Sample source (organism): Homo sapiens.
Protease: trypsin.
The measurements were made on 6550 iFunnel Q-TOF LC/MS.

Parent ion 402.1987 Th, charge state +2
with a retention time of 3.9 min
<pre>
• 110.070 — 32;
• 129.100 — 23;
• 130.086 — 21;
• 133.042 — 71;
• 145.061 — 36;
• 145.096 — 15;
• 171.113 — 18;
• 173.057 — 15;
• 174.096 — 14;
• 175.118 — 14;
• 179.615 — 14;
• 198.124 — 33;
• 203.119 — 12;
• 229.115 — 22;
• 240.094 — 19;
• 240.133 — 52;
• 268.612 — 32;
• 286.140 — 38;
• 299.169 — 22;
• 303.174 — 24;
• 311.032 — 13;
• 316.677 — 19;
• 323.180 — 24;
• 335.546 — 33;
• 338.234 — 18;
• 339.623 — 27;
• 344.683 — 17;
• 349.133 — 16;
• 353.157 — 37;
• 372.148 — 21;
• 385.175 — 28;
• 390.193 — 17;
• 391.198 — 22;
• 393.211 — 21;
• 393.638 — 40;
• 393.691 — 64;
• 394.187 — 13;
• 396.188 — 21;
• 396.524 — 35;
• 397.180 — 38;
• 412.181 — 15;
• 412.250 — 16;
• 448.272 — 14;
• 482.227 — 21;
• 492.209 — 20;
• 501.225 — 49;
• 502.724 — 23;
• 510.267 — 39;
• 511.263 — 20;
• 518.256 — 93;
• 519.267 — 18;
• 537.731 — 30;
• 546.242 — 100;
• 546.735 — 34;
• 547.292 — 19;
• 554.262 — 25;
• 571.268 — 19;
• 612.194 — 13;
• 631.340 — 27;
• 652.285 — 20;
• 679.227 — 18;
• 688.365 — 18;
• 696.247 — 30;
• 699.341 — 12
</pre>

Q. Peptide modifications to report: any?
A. No.

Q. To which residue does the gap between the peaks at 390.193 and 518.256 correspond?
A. The gap comes to 128.063. The residue that fits is glutamine (Q), residue mass 128.059.

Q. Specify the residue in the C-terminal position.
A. K, that is, lysine.

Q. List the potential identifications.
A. DGLQNEK (highly likely, 90%)

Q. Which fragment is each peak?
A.
mz,ion
130.086,y1-NH3
145.061,a2
173.057,b2
286.140,b3
299.169,GLQ internal
344.683,y6(2+)
372.148,QNE internal
390.193,y3
393.691,prec-NH3(2+)
396.188,b4-H2O
397.180,b4-NH3
501.225,y4-NH3
518.256,y4
631.340,y5
688.365,y6

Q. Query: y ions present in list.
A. y3, y4, y5 and y6.